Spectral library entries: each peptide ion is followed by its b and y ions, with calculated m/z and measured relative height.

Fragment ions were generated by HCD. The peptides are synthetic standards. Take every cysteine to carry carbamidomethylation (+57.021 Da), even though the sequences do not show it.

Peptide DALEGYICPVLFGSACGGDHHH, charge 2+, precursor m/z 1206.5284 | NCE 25
156.0768 16 y1
187.0713 5 b2
293.1357 10 y2
300.1554 21 b3
429.1980 12 b4
430.1946 24 y3
486.2195 20 b5
602.2430 6 y5
649.2828 100 b6
659.2645 17 y6
745.8333 17 y14++
762.3668 63 b7
819.2951 20 y7
825.8486 53 y15++
882.3907 31 y16++
890.3322 16 y8
922.3975 53 b8
963.9224 20 y17++
977.3643 11 y9
992.4330 65 y18++
1034.3857 84 y10
1056.9543 21 y19++
1113.4963 19 y20++
1118.5187 27 b10
1128.9937 14 b21++
1149.0150 23 y21++
1181.4541 57 y11
1231.6028 12 b11
1294.5382 28 y12
1378.6711 6 b12
1490.6593 35 y14
1650.6901 4 y15

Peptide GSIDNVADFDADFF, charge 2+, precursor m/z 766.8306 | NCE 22
166.0863 94 y1
313.1547 99 y2
586.2831 51 b6
614.2457 17 y5
761.3141 18 y6
772.3472 23 b8
919.4156 32 b9
947.3781 43 y8
1220.5066 100 b12
1367.5750 20 b13

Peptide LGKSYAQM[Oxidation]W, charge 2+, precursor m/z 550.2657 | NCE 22
171.1128 10 b2
205.0972 86 y1
299.2078 15 b3
352.1326 83 y2
374.7030 13 b7++
386.2398 9 b4
448.2207 54 b8++
465.2129 3 y7++
480.1911 24 y3
549.3031 34 b5
551.2283 31 y4
620.3402 40 b6
714.2916 5 y5
748.3988 68 b7
801.3236 19 y6
895.4342 100 b8
929.4186 18 y7
986.4400 34 y8

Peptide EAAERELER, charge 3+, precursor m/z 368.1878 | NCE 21
175.1190 4 y1
201.0870 4 b2
209.1264 1 y3++
272.1241 1 b3
304.1616 13 y2
351.6983 33 y5++
416.2196 50 y6++
417.2456 8 y3
451.7382 100 y7++
487.2567 12 y8++
546.2882 4 y4

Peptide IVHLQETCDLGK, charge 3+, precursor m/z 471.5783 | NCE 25
147.1128 8 y1
204.1343 22 y2
213.1598 8 b2
216.6263 1 y4++
232.1550 1 b4++
296.1843 13 b5++
296.6416 12 y5++
317.2183 28 y3
347.1654 17 y6++
350.2187 26 b3
360.7056 18 b6++
411.2294 15 b7++
411.6867 1 y7++
432.2453 33 y4
463.3027 12 b4
475.7160 1 y8++
491.2448 1 b8++
532.2581 1 y9++
548.7582 4 b9++
591.3613 28 b5
592.2759 100 y5
600.7875 26 y10++
633.8110 2 b11++
650.3217 65 y11++
693.3236 50 y6
720.4039 27 b6
821.4516 7 b7
822.3662 21 y7
950.4247 3 y8
981.4822 1 b8
1063.5088 7 y9
1096.5092 4 b9

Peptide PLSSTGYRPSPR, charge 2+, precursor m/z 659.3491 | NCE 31
175.1190 56 y1
211.1441 74 b2
272.1717 26 y2
298.1761 39 b3
416.7249 8 y7++
456.2565 100 y4
467.2487 8 y8++
510.7647 12 y9++
554.2807 54 y10++
610.8228 45 y11++
862.4418 67 b8
1107.5542 21 y10

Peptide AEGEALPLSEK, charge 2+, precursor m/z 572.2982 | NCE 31
147.1128 17 y1
201.0870 53 b2
258.1085 28 b3
287.1658 2 y5++
363.1874 13 y3
387.1510 7 b4
458.1881 4 b5
476.2715 3 y4
571.2722 5 b6
573.3243 100 y5
686.4083 23 y6
757.4454 39 y7
886.4880 8 y8
943.5095 68 y9

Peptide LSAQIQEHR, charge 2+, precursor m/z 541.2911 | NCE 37
175.1190 41 y1
201.1234 29 b2
272.1605 4 b3
285.1432 1 y4++
312.1779 61 y2
341.6852 6 y5++
400.2191 14 b4
405.7145 6 y6++
441.2205 35 y3
484.7491 14 y8++
513.3031 1 b5
569.2791 90 y4
641.3617 1 b6
682.3631 100 y5
810.4217 39 y6
881.4588 50 y7
968.4908 41 y8

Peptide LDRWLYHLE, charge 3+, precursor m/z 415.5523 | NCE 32
148.0604 47 y1
193.1133 2 b3++
229.1183 6 b2
261.1445 79 y2
286.1530 5 b4++
337.6790 1 y5++
342.6950 2 b5++
385.2194 50 b3
398.2034 68 y3
492.7561 32 b7++
508.7693 30 y7++
561.2667 36 y4
566.2827 100 y8++
571.2987 73 b4
674.3508 9 y5
684.3828 10 b5
847.4461 26 b6
860.4301 4 y6
984.5050 2 b7

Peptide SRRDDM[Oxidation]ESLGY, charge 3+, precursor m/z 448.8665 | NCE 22
182.0812 25 y1
239.1026 18 y2
258.1379 1 b4++
315.6513 1 b5++
352.1867 1 y3
389.1690 1 b6++
453.6903 2 b7++
497.2064 13 b8++
515.2685 1 b4
553.7484 46 b9++
568.2613 3 y5
582.2591 100 b10++
630.2954 1 b5

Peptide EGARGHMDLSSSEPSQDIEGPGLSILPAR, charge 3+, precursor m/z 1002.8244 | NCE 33
175.1190 18 y1
246.1561 3 y2
343.2088 52 y3
414.2096 4 b4
427.6823 28 b8++
456.2929 26 y4
462.2873 5 y9++
471.2310 4 b5
484.2244 14 b9++
527.7404 12 b10++
569.3770 12 y5
571.2564 8 b11++
608.2899 13 b6
656.4090 38 y6
679.2937 19 b13++
727.8201 6 b14++
739.3304 13 b7
769.4930 7 y7
771.3361 4 b15++
825.4465 11 y16++
826.5145 10 y8
854.3574 38 b8
892.8788 26 b17++
923.5673 54 y9
949.4209 9 b18++
967.4414 20 b9
980.5887 100 y10
1054.4735 13 b10
1109.6313 69 y11
1141.5055 8 b11
1222.7155 26 y12
1228.5375 7 b12
1337.7423 27 y13
1357.5801 69 b13
1465.8009 5 y14
1552.8330 4 y15
1649.8857 23 y16

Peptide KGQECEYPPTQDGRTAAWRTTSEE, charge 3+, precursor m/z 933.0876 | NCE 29
148.0604 4 y1
302.1314 5 b5++
314.1823 5 b3
443.2249 6 b4
603.2555 4 b5
682.8313 52 y12++
732.2981 9 b6
740.3448 3 y13++
895.3615 25 b7
903.4243 15 y16++
951.9507 100 y17++
1033.4823 30 y18++
1098.0037 18 y19++
1151.5327 4 y10
1178.0189 22 y20++
1242.5403 13 y21++
1306.5696 4 y22++
1335.0803 19 y23++
1433.6002 3 b12

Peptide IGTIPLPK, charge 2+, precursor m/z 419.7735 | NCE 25
147.1128 7 y1
171.1128 23 b2
244.1656 35 y2
272.1605 8 b3
357.2496 6 y3
454.3024 65 y4
567.3865 10 y5
668.4341 28 y6
725.4556 100 y7